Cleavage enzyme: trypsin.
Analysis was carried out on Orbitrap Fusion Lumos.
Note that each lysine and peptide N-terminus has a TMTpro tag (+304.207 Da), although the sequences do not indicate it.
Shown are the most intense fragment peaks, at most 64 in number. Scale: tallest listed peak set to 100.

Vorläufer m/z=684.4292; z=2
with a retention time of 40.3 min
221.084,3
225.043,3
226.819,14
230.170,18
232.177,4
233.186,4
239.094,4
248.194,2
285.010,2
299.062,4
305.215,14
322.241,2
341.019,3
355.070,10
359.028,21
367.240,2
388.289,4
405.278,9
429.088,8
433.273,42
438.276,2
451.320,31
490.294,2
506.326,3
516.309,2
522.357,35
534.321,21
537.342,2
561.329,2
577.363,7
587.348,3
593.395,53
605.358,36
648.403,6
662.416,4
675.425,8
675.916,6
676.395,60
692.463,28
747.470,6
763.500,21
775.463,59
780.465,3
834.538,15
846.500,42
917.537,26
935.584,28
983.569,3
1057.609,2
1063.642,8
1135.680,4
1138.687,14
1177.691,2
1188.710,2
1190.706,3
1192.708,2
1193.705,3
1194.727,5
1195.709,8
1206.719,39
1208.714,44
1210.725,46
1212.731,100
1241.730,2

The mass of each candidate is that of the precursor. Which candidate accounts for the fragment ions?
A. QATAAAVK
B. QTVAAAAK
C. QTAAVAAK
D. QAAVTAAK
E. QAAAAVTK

C, which is QTAAVAAK.

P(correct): 0.99
Annotated peaks: 305.215 is intact tag, 405.278 is a1, 433.273 is b1, 451.320 is y1, 506.326 is a2, 516.309 is b2-H2O, 522.357 is y2, 534.321 is b2, 577.363 is a3, 587.348 is b3-H2O, 593.395 is y3, 605.358 is b3, 648.403 is a4, 675.425 is p-H2O++, 675.916 is p-NH3++, 676.395 is b4, 692.463 is y4, 747.470 is a5, 763.500 is y5, 775.463 is b5, 834.538 is y6, 846.500 is b6, 917.537 is b7, 935.584 is y7